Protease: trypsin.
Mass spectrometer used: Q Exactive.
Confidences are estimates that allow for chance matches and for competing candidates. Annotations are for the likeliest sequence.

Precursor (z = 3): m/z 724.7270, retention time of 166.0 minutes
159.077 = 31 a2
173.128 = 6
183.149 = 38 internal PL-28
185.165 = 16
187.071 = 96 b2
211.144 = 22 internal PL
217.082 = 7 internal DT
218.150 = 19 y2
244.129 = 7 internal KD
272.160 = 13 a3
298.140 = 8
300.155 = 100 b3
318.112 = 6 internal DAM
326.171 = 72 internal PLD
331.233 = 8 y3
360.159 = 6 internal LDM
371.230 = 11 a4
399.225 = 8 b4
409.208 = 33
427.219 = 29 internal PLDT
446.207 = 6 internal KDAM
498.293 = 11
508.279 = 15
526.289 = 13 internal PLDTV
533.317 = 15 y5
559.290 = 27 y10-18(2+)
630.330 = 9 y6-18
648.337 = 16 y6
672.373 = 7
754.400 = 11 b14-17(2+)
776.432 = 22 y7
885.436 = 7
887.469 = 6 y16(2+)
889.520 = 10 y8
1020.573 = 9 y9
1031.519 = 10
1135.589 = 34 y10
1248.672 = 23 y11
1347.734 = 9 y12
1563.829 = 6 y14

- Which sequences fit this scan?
  GELVPLDTVLDMIKDAMIAK, 99%

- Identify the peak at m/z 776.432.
  The peak at m/z 776.432 is assigned to y7, which represents the last 7 residues (KDAMIAK), charge 1+.